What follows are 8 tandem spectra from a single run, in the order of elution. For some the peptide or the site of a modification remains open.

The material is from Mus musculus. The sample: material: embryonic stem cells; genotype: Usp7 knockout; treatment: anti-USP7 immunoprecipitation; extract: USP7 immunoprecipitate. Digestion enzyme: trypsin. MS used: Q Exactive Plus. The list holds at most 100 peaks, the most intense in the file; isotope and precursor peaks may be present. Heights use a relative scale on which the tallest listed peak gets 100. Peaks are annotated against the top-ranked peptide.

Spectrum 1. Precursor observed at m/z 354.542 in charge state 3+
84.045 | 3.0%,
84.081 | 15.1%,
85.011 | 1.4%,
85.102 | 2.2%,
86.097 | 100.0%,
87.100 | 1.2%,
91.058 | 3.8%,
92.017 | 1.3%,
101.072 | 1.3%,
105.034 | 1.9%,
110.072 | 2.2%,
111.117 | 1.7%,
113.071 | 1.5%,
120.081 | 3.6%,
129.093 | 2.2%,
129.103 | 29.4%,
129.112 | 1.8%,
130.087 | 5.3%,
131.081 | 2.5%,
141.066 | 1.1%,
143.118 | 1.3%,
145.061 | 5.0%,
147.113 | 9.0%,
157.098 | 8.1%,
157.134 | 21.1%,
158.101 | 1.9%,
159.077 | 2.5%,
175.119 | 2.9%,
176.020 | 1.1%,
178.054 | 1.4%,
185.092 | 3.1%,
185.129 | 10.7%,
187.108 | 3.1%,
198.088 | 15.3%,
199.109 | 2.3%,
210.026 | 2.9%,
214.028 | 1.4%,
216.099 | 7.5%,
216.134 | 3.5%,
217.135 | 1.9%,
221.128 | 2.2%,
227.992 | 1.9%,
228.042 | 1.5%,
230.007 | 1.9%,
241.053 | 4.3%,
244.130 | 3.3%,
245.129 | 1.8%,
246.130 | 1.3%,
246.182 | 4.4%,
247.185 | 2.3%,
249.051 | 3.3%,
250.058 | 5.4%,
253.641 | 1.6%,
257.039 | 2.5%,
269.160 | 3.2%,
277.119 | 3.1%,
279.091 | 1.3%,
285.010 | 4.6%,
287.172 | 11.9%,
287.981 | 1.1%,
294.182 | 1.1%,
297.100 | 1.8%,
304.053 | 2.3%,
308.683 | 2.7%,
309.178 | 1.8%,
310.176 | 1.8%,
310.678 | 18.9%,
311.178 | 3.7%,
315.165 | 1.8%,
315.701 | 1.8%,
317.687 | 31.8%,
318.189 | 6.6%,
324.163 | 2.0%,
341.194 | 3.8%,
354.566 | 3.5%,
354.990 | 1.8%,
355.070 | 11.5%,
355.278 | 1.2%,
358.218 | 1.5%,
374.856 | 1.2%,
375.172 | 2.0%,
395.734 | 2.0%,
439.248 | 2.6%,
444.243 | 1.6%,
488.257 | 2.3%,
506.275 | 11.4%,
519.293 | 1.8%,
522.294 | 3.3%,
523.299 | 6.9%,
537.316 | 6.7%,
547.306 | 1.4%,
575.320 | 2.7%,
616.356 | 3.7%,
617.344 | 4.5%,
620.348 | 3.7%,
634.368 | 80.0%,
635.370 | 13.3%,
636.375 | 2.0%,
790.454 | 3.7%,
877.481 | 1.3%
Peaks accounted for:
y1 +K: 147.113
y2 +F: 294.182
y4 +SR: 537.316
y4 2+: 269.160
y5 +P: 634.368
y5 2+: 317.687
y7 +GV: 790.454
y7 2+: 395.734
y8 +S: 877.481
y8 2+: 439.248
b2 +LA: 185.129
y1-H2O: 129.103
y1-NH3: 130.087
y3-NH3 2+: 217.135
y5-H2O: 616.356
y5-NH3: 617.344
y5-H2O 2+: 308.683
y5-NH3 2+: 309.178
y6-H2O 2+: 358.218
a2: 157.134
int. AS-CO: 131.081
int. AS-H2O: 141.066
int. SG: 145.061
int. GV: 157.098
int. AS: 159.077
int. PS: 185.092
int. ASG-H2O: 198.088
int. ASG: 216.099
int. SGV: 244.130
int. ASGV: 315.165
int. PSR: 341.194
imm. K-NH3: 84.081
imm. L/I: 86.097
imm. F: 120.081
imm. R: 129.112
imm. L/I M+1: 87.100
int. GV M+1: 158.101
y5 2+ M+1: 318.189
y5 M+1: 635.370
y5 M+2: 636.375
Ranked matches: {"LASGVPSRFK": "near certain"}
Termini: one end was not made by the enzyme

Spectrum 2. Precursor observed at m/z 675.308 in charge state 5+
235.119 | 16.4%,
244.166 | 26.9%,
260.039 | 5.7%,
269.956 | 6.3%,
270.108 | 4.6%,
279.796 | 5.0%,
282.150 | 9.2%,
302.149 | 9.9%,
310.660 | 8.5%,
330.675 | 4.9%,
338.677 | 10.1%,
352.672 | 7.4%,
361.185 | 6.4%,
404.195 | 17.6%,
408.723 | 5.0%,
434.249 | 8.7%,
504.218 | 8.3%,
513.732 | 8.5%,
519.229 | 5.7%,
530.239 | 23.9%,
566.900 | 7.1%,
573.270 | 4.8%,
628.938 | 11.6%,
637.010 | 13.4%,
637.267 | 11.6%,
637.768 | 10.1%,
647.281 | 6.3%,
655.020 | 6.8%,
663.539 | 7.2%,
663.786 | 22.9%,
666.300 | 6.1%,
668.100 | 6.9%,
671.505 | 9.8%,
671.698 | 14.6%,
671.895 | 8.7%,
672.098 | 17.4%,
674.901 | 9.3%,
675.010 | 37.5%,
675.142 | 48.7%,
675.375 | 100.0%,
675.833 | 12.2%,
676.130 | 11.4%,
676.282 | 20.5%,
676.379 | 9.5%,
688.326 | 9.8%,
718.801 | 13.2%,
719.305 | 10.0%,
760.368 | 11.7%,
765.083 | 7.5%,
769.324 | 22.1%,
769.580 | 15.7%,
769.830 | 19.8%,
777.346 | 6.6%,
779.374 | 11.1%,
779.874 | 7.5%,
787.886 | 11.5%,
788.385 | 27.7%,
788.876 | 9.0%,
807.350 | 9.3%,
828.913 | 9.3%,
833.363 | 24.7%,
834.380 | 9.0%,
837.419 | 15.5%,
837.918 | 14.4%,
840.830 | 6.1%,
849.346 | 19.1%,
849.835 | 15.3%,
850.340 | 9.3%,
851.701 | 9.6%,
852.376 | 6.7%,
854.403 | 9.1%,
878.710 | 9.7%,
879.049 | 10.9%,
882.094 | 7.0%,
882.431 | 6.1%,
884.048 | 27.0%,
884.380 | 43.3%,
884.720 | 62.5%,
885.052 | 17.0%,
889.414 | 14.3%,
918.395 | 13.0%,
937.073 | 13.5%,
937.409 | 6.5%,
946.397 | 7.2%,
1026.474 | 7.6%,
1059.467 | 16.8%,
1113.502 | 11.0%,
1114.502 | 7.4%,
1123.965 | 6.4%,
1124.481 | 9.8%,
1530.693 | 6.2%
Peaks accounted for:
y2 +PK: 244.166
y3 +C[Carbamidomethyl]: 404.195
y4 +D: 519.229
y5 +Q: 647.281
y6 +I: 760.368
y7 +E: 889.414
y8 +H: 1026.474
y8 2+: 513.732
y9 +S: 1113.502
y10 2+ +C[Carbamidomethyl]: 637.267
y11 2+ +Y: 718.801
y12 2+ +T: 769.324
y13 2+ +C[Carbamidomethyl]: 849.346
y21 3+: 851.701
y22 3+ +P: 884.048
b4: 434.249
b5 2+ +E: 282.150
b6 2+ +G: 310.660
b7 2+ +T: 361.185
b15 2+: 787.886
b16 2+ +V: 837.419
y13-NH3 2+: 840.830
y15-H2O 2+: 918.395
b6-NH3 2+: 302.149
b7-NH3 2+: 352.672
b15-NH3 2+: 779.374
b16-NH3 2+: 828.913
parent-NH3 5+: 671.505
parent 5+: 674.901
int. PH: 235.119
y10 2+ M+1: 637.768
y11 2+ M+1: 719.305
y12 2+ M+1: 769.830
b15-NH3 2+ M+1: 779.874
b15 2+ M+1: 788.385
b16 2+ M+1: 837.918
y22 3+ M+1: 884.380
y22 3+ M+2: 884.720
y22 3+ M+3: 885.052
y9 M+1: 1114.502
Ranked matches: {"KAPHEGTPSERPTEGVC[Carbamidomethyl]TYC[Carbamidomethyl]SHEIQDC[Carbamidomethyl]PK via the M+2 peak": "near certain"}

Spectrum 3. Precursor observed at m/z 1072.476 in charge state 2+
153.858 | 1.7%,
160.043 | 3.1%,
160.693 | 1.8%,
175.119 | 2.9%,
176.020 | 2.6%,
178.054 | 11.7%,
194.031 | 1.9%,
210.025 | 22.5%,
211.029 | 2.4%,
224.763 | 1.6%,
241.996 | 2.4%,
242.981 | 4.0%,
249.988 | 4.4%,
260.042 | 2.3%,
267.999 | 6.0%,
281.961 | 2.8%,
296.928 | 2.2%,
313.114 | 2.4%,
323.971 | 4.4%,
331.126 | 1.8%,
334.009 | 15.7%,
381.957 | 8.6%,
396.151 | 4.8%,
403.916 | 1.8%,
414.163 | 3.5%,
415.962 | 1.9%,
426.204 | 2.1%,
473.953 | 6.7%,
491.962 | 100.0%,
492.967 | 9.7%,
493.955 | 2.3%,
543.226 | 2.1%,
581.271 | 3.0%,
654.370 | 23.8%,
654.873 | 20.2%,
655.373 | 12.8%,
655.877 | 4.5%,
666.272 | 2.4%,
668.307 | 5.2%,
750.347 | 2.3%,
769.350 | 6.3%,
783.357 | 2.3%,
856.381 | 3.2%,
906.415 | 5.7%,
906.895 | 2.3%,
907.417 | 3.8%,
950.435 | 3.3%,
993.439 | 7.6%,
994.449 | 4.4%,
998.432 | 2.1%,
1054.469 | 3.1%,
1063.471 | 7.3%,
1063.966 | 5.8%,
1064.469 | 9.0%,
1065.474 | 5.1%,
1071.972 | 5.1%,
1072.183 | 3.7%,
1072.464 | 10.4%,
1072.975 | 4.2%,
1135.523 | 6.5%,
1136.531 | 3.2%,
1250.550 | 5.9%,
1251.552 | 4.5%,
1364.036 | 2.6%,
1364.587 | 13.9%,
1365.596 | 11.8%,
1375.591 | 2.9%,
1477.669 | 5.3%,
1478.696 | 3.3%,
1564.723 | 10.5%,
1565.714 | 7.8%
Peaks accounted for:
y1 +R: 175.119
y5: 581.271
y6 +S: 668.307
y7 +T: 769.350
y8 +H: 906.415
y9 +S: 993.439
y10 +A: 1064.469
y11 +A: 1135.523
y12 +D: 1250.550
y13 +N: 1364.587
y14 +I: 1477.669
y15 +S: 1564.723
y16 2+ +F: 856.381
y17 2+ +T: 906.895
y18 2+ +S: 950.435
b3 +ENS: 331.126
b6 +TFS: 666.272
y19-H2O 2+: 998.432
b3-H2O: 313.114
b4-H2O: 414.163
parent-NH3 2+: 1063.471
parent 2+: 1071.972
y8 M+1: 907.417
y9 M+1: 994.449
parent-NH3 2+ M+1: 1063.966
y10 M+1: 1065.474
y11 M+1: 1136.531
y12 M+1: 1251.552
y13 M+1: 1365.596
y15 M+1: 1565.714
Ranked matches: {"ENSTFSINDAASHTSTMSSR via the M+1 peak": "near certain"}
Source protein: Signal-induced proliferation-associated 1-like protein 1 (Sipa1l1, Q8C0T5)

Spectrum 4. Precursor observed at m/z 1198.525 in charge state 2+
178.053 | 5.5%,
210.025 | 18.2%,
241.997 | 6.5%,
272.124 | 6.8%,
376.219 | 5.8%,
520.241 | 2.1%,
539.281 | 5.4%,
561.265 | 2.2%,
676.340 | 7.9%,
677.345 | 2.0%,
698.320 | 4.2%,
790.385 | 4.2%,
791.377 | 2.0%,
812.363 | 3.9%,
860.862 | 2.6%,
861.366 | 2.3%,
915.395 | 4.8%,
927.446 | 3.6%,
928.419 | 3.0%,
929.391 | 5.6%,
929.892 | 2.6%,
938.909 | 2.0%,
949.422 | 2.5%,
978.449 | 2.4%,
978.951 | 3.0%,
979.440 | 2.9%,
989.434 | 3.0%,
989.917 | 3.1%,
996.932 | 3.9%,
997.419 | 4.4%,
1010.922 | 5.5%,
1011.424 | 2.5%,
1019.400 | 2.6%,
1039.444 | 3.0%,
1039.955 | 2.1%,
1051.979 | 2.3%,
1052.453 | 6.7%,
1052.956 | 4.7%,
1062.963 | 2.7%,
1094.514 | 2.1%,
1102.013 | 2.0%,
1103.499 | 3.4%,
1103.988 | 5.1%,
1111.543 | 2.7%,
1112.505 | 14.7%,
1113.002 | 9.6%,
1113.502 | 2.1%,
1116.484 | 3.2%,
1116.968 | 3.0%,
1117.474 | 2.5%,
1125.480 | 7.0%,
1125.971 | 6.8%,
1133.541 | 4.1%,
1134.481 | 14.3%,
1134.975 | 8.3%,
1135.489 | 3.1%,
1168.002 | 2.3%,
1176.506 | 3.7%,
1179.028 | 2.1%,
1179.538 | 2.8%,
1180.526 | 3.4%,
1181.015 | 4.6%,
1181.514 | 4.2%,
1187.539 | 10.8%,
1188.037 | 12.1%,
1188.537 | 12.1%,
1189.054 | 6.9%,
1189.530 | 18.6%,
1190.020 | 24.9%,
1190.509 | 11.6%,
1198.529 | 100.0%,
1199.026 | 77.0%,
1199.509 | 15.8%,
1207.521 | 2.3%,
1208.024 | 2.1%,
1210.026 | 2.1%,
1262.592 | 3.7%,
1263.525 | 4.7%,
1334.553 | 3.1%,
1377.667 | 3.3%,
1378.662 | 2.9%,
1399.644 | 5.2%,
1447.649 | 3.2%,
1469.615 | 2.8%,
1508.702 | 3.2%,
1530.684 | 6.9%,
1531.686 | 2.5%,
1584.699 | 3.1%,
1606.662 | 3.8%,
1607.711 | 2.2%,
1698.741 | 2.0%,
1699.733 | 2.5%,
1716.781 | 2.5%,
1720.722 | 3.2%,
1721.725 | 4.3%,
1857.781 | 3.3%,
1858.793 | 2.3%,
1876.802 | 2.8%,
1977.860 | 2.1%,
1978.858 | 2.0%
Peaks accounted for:
y3 +TQK: 376.219
y4 +Y: 539.281
y5 +H: 676.340
y6 +N: 790.385
y7 +H: 927.446
y10 +E[Cation:Na]AL: 1262.592
y11 +H: 1399.644
y12 +M: 1530.684
y14 +SV: 1716.781
y15 +C[Carbamidomethyl]: 1876.802
y15 2+: 938.909
y16 +T: 1977.860
y16 2+: 989.434
y17 2+ +F: 1062.963
y18 2+ +V: 1112.505
b3 +GDV: 272.124
b5 +FT: 520.241
b9: 997.419
b10 +H: 1134.481
b13 +E[Cation:Na]AL: 1469.615
b14 +H: 1606.662
b15 +N: 1720.722
b15 2+: 860.862
b16 +H: 1857.781
b16 2+: 929.391
b17 2+ +Y: 1010.922
b19 2+ +TQ: 1125.480
y18-H2O 2+: 1103.499
y18-NH3 2+: 1103.988
b18-H2O 2+: 1052.453
b19-H2O 2+: 1116.484
b19-NH3 2+: 1116.968
parent-H2O 2+: 1189.530
parent 2+: 1198.529
y5 M+1: 677.345
b15 2+ M+1: 861.366
b16 2+ M+1: 929.892
b17 2+ M+1: 1011.424
b18-H2O 2+ M+1: 1052.956
y18 2+ M+1: 1113.002
y18 2+ M+2: 1113.502
b19-NH3 2+ M+1: 1117.474
b10 M+1: 1135.489
parent 2+ M+1: 1199.026
y12 M+1: 1531.686
b15 M+1: 1721.725
b16 M+1: 1858.793
y16 M+1: 1978.858
Ranked matches: {"GDVFTC[Carbamidomethyl]SVMHEALHNHYTQK, carrying a sodium ion in place of a proton (+21.982 Da) at an undetermined site": "very likely"}

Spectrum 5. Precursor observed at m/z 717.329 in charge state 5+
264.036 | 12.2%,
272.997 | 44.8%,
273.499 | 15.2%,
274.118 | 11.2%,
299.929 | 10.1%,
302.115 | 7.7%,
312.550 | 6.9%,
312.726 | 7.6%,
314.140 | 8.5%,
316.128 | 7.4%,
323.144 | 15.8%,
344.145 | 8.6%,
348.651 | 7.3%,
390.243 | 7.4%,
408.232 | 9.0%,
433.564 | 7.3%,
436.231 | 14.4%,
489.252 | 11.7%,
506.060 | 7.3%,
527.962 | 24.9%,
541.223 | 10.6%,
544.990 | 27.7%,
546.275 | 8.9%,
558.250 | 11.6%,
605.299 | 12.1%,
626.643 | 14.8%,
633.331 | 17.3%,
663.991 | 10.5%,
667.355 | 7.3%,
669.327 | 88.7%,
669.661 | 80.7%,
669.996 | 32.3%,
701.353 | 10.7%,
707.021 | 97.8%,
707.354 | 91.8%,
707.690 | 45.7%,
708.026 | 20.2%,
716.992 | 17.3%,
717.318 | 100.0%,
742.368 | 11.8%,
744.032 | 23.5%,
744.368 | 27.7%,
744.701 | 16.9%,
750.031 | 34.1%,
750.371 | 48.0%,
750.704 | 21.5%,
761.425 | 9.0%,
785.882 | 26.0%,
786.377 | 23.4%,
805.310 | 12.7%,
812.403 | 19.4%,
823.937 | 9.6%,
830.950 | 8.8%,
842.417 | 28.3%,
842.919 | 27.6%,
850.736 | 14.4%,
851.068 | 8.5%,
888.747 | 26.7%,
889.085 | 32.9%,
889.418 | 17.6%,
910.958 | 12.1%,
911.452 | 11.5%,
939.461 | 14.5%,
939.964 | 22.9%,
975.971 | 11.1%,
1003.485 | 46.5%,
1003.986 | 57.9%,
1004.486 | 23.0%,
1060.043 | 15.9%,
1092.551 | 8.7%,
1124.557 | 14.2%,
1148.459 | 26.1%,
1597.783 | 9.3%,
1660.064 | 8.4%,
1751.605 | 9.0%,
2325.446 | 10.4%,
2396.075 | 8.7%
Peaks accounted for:
y3 +SKR: 390.243
y5 +NE: 633.331
y6 +K: 761.425
y8 2+ +SE: 489.252
y9 2+ +N: 546.275
y13 2+: 742.368
y14 2+ +S: 785.882
y15 2+ +L: 842.417
y16 2+ +H: 910.958
y17 2+ +G: 939.461
y17 3+: 626.643
y19 2+ +GA: 1003.485
y19 3+: 669.327
y20 2+ +I: 1060.043
y20 3+: 707.021
y21 2+ +E: 1124.557
y21 3+: 750.031
y24 3+ +DDW: 888.747
b5: 558.250
b7 +C[Carbamidomethyl]S: 805.310
b10 +LDD: 1148.459
b5-NH3: 541.223
int. DW-CO: 274.118
int. DW: 302.115
int. WE: 316.128
int. GAGH: 323.144
int. LDD: 344.145
y19 3+ M+1: 669.661
y19 3+ M+2: 669.996
y20 3+ M+1: 707.354
y20 3+ M+2: 707.690
y20 3+ M+3: 708.026
y21 3+ M+1: 750.371
y21 3+ M+2: 750.704
y14 2+ M+1: 786.377
y15 2+ M+1: 842.919
y24 3+ M+1: 889.085
y24 3+ M+2: 889.418
y16 2+ M+1: 911.452
y17 2+ M+1: 939.964
y19 2+ M+1: 1003.986
y19 2+ M+2: 1004.486
Ranked matches: {"LSENNC[Carbamidomethyl]SLDDWEIGAGHLSSSAFNSEKNESKR via the M+1 peak": "near certain"}
Source protein: LIM domain and actin-binding protein 1 (Lima1, Q9ERG0)

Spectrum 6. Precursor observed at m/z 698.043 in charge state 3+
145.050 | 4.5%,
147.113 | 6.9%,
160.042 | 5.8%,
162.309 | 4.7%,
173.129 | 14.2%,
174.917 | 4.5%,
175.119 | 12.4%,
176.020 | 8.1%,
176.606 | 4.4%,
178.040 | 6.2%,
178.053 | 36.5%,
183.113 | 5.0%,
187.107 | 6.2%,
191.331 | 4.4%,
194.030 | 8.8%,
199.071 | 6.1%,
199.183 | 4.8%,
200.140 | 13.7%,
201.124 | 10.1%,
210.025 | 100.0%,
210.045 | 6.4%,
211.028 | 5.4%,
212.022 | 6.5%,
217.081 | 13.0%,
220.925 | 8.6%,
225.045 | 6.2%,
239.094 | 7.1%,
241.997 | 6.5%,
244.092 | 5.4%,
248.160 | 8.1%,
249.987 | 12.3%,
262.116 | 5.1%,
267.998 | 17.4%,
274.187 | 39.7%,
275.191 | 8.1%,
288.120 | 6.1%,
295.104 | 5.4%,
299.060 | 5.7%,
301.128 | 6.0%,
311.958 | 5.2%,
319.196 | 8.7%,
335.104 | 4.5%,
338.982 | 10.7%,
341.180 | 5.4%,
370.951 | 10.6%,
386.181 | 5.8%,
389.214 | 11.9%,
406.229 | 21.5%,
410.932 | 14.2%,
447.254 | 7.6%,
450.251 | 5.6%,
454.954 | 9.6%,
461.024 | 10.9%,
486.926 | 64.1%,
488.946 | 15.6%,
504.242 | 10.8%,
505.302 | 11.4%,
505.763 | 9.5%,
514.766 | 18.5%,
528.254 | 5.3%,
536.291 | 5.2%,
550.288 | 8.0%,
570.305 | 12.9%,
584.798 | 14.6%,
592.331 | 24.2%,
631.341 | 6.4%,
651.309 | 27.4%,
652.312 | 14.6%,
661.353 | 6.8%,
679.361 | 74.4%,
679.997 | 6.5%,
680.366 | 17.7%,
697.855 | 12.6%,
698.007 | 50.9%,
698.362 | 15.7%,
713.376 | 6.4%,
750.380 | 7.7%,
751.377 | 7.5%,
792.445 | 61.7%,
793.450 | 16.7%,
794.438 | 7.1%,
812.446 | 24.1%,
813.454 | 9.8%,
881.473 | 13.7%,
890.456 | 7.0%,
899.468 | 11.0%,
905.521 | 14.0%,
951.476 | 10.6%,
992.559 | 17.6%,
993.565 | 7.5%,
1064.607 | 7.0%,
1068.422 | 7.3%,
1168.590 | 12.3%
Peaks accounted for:
y1 +K: 147.113
y2 +T: 248.160
y3 +A: 319.196
y4 +S: 406.229
y5 +V: 505.302
y6 +S: 592.331
y7 +S: 679.361
y8 +L: 792.445
y9 +L: 905.521
y10 +S: 992.559
b7: 713.376
b8 +V: 812.446
b9 +S: 899.468
b9 2+: 450.251
b10 2+ +E: 514.766
b11 2+ +A: 550.288
y7-H2O: 661.353
y13-H2O 2+: 631.341
b8-H2O: 794.438
b9-H2O: 881.473
b10-H2O 2+: 505.763
b12-H2O: 1168.590
b12-H2O 2+: 584.798
int. SEA: 288.120
y7 M+1: 680.366
y8 M+1: 793.450
b8 M+1: 813.454
y10 M+1: 993.565
Ranked matches: {"IGLKEDGVSEASLLSSVSATK via the M+1 peak": "near certain"}
Source protein: Zinc finger and BTB domain containing 12 (Zbtb12, Q9Z150)

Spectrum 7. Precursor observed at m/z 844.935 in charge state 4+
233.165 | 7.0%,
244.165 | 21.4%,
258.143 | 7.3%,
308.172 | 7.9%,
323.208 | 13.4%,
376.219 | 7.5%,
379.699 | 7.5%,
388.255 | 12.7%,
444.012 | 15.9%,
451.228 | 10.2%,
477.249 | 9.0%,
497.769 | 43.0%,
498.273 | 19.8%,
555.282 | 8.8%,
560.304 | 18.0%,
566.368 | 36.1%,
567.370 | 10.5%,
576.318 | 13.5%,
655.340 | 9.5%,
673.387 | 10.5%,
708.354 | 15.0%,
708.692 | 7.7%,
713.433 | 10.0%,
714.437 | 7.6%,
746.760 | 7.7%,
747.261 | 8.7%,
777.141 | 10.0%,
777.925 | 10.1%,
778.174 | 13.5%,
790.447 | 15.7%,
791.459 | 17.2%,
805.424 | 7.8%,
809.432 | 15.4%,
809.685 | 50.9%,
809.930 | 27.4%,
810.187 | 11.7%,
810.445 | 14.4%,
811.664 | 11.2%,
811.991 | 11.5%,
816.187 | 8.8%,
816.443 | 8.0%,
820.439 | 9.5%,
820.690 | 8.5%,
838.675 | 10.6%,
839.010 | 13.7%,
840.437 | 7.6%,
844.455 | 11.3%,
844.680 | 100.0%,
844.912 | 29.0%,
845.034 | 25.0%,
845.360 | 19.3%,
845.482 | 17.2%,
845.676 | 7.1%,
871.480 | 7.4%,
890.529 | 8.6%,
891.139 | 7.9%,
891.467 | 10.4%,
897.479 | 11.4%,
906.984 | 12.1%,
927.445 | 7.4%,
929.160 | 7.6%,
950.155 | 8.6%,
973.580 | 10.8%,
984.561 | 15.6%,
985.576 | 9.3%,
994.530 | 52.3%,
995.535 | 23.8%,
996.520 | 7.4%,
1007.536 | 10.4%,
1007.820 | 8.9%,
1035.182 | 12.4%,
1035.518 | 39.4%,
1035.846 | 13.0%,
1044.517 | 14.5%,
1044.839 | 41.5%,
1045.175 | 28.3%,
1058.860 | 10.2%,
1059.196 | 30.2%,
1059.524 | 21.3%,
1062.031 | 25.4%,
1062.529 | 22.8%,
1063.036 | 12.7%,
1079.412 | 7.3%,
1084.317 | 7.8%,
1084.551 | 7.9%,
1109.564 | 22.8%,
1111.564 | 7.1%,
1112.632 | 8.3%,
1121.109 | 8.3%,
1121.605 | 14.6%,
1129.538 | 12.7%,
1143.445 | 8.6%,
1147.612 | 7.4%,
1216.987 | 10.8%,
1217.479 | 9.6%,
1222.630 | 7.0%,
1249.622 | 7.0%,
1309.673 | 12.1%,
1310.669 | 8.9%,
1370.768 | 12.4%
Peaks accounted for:
y3 +LQK: 388.255
y5 +GD: 560.304
y6 +I: 673.387
y8 +SH: 897.479
y9 +P: 994.530
y9 2+: 497.769
y10 +D: 1109.564
y10 2+: 555.282
y11 +L: 1222.630
y12 +S: 1309.673
y12 2+: 655.340
y21 2+: 1062.031
y21 3+: 708.354
y26 3+: 891.139
y30 4+: 777.925
y2-NH3: 258.143
parent-H3PO4 4+: 820.439
parent-H2O 4+: 840.437
int. LGH: 308.172
y9 2+ M+1: 498.273
y21 3+ M+1: 708.692
y30 4+ M+1: 778.174
parent-H3PO4 4+ M+1: 820.690
y26 3+ M+1: 891.467
y9 M+1: 995.535
y21 2+ M+1: 1062.529
y21 2+ M+2: 1063.036
y12 M+1: 1310.669
Ranked matches: {"TS[Phospho]PQVLGHILKPGTTESGALSLDPSHIGDLQK": "likely", "T[Phospho]SPQVLGHILKPGTTESGALSLDPSHIGDLQK": "long shot"}
Same sequence; the site is what is uncertain.
Source protein: FMR1-interacting protein NUFIP2 (Nufip2, Q5F2E7)

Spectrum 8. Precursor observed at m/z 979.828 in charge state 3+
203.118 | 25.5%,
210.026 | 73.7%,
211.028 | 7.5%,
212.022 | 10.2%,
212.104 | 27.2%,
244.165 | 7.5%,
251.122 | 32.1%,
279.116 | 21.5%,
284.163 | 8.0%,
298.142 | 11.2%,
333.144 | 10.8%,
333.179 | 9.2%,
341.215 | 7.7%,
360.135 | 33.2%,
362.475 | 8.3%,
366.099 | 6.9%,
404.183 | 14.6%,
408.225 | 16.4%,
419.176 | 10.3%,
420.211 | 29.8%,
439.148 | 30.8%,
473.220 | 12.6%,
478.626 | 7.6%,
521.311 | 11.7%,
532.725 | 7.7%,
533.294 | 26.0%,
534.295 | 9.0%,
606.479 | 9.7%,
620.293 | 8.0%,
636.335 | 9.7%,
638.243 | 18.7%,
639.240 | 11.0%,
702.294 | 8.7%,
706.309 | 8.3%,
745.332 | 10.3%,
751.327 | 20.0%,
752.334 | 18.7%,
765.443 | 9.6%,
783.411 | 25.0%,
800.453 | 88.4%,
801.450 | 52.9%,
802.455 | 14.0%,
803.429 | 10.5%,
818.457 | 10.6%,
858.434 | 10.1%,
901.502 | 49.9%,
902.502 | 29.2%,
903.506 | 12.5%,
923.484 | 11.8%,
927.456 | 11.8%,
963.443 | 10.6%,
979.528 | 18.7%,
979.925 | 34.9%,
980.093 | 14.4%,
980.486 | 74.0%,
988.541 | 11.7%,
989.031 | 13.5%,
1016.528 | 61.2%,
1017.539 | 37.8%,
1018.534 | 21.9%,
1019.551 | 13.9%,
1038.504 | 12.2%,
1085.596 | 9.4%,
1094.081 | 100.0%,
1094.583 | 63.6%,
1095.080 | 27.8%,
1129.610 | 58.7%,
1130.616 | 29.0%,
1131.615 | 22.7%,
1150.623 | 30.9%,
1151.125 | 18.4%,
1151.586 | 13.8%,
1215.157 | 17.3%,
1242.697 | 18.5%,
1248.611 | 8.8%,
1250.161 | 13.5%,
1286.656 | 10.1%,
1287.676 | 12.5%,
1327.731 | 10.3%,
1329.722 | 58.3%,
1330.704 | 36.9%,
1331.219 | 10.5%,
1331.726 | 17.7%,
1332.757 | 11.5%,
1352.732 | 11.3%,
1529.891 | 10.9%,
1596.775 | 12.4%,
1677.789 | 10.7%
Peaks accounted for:
y3 +GEK: 333.179
y4 +S: 420.211
y5 +L: 533.294
y8 +PGI: 800.453
y9 +T: 901.502
y10 +D: 1016.528
y11 +I: 1129.610
y12 +I: 1242.697
y13 +S: 1329.722
y19 2+: 988.541
y21 2+ +PN: 1094.081
y22 2+ +L: 1150.623
y24 2+ +AQ: 1250.161
b2 +FM: 279.116
b3 +C[Carbamidomethyl]: 439.148
b5 +AQ: 638.243
b6 +L: 751.327
b15-H2O: 1677.789
a2: 251.122
int. PN: 212.104
int. C[Carbamidomethyl]AQ: 360.135
int. PNPV: 408.225
int. C[Carbamidomethyl]AQL: 473.220
int. PNPVL: 521.311
y5 M+1: 534.295
b6 M+1: 752.334
y8 M+1: 801.450
y8 M+2: 802.455
y9 M+1: 902.502
y9 M+2: 903.506
y10 M+1: 1017.539
y10 M+2: 1018.534
y21 2+ M+1: 1094.583
y21 2+ M+2: 1095.080
y11 M+1: 1130.616
y11 M+2: 1131.615
y22 2+ M+1: 1151.125
Ranked matches: {"FMC[Carbamidomethyl]AQLPNPVLDSISIIDTPGILSGEK, carrying a sodium ion in place of a proton (+21.982 Da) at an undetermined site": "very likely"}
Source protein: EH domain-containing protein 1 (Ehd1, Q9WVK4)